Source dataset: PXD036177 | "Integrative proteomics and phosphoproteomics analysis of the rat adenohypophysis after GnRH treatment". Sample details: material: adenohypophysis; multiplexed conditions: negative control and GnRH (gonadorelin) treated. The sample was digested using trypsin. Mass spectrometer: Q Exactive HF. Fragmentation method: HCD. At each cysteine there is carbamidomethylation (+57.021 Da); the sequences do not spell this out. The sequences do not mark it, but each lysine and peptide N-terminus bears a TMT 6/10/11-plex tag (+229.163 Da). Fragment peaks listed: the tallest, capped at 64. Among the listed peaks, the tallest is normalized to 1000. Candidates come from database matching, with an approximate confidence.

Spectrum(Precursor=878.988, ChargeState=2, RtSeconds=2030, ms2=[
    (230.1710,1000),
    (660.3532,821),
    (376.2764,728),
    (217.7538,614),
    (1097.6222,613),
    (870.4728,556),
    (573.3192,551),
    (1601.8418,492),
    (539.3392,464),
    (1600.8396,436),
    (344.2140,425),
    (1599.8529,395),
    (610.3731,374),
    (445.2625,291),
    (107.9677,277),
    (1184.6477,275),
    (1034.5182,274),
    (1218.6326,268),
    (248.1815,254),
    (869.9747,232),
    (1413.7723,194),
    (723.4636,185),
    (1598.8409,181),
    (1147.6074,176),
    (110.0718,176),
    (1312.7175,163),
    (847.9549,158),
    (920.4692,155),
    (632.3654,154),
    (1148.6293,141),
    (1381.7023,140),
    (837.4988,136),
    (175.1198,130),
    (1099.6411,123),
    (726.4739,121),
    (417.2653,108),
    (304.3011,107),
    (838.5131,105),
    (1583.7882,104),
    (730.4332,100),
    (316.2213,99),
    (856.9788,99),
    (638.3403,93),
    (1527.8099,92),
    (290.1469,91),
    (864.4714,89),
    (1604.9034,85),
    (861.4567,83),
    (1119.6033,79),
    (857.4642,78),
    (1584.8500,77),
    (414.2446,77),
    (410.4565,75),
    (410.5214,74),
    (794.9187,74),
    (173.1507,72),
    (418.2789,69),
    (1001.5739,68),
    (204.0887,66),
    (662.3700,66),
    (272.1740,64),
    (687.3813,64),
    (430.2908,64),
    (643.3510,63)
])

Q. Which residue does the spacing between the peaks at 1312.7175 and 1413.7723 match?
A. The residue matching the gap of 101.0548 is threonine (T), residue mass 101.0477.

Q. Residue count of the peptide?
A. 11 amino acid residues.

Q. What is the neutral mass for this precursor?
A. M = (m/z − 1.00728) × 2 = 1755.961 Da.

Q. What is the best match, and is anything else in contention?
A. NTQSPYNLAYK
Probability correct: 99%
Runners-up: none

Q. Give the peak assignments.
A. 230.1710: intact tag, 316.2213: a1, 344.2140: b1, 376.2764: y1, 417.2653: a2, 445.2625: b2, 539.3392: y2, 573.3192: b3, 610.3731: y3, 660.3532: b4, 723.4636: y4, 837.4988: y5, 869.9747: p-H2O++, 870.4728: p-NH3++, 920.4692: b6, 1034.5182: b7, 1097.6222: y7, 1119.6033: a8, 1147.6074: b8, 1184.6477: y8, 1218.6326: b9, 1312.7175: y9, 1381.7023: b10, 1413.7723: y10

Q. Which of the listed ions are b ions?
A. b1, b2, b3, b4, b6, b7, b8, b9 and b10.

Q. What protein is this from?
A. Renin receptor (Atp6ap2, Q6AXS4), residues 288 to 298.